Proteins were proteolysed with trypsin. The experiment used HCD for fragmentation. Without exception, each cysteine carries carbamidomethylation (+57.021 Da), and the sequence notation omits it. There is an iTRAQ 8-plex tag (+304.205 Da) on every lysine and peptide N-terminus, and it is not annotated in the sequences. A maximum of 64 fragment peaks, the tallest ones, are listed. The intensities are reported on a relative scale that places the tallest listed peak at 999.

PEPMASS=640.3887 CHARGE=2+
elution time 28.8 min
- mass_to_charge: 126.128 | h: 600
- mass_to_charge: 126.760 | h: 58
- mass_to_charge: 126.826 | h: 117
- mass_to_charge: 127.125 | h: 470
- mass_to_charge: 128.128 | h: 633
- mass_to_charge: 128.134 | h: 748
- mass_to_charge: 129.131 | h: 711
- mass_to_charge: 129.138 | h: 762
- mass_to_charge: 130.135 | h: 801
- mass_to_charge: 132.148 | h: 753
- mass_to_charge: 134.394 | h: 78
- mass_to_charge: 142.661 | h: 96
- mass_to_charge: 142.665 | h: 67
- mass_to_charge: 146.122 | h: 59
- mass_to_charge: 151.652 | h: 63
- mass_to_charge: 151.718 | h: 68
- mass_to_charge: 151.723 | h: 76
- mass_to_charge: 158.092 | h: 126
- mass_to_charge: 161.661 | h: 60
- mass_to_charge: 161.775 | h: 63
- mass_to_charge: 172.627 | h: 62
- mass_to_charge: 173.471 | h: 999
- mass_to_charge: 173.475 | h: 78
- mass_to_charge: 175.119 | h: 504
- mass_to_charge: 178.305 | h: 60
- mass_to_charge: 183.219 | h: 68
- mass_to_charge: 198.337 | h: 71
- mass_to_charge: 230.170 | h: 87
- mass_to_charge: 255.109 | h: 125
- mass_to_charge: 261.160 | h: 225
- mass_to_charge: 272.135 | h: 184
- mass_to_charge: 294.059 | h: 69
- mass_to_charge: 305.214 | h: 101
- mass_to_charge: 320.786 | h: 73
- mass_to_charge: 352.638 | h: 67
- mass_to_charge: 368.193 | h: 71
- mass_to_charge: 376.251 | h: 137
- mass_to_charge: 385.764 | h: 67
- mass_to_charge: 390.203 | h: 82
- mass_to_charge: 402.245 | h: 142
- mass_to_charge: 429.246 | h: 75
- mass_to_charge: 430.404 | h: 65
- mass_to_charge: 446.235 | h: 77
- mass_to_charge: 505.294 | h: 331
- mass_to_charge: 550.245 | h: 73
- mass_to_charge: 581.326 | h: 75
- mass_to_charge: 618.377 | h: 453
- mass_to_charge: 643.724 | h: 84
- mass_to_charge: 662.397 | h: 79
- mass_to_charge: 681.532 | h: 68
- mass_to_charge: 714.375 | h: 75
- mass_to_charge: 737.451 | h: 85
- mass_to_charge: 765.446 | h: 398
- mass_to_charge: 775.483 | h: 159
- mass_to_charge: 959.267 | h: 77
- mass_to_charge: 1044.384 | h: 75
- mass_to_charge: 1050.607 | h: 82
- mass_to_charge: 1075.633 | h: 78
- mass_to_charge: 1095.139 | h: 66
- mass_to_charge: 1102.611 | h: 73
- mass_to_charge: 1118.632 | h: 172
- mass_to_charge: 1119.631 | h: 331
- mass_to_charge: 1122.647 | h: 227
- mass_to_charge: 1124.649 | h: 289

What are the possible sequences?
AELFLLNR (prob. 99%)

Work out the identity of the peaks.
y1 +R = 175.119; y3 +LN = 402.245; y5 +FL = 662.397; y6 +L = 775.483; b1 +A = 376.251; b2 +E = 505.294; b3 +L = 618.377; b4 +F = 765.446; y1-NH3 = 158.092; y2-NH3 = 272.135; a4 = 737.451; tag ion = 305.214